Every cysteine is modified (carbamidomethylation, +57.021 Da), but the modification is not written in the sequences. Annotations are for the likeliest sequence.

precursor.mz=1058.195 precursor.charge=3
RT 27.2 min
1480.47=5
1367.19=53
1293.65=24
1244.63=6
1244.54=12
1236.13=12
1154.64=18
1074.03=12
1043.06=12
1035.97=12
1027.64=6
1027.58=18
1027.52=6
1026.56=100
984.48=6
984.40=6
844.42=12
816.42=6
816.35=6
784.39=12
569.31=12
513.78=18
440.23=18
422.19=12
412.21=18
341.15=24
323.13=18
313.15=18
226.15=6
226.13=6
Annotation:
y10 1026.56
y25++ 1367.19
b4 341.15
y24++ 1293.65
a4 313.15
y10++ 513.78
b20++ 1074.03
y11-NH3++ 569.31
y19++ 1043.06
y23++ 1236.13
b8 816.35
y8 816.42
b10-NH3 984.40
Top hit: DGPAVFDNQGSRPNYLSSLQPINAVSSNPK
Est. probability: 90%
Elemental formula: C137H214N40O47 | Theoretical neutral mass: 3171.5585 Da | Matched intensity: 61% | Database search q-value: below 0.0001 | Precursor neutral mass: 3171.563 Da | Order taken from the database: D1-A4, Q9-S11, R12-Q20, P21-I22, N23-K30

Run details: The sample: organism: Schwanniomyces etchellsii; strain: CECT 11406; material: yeast cells. Protease: trypsin. What were the spectra measured on? TripleTOF 6600+.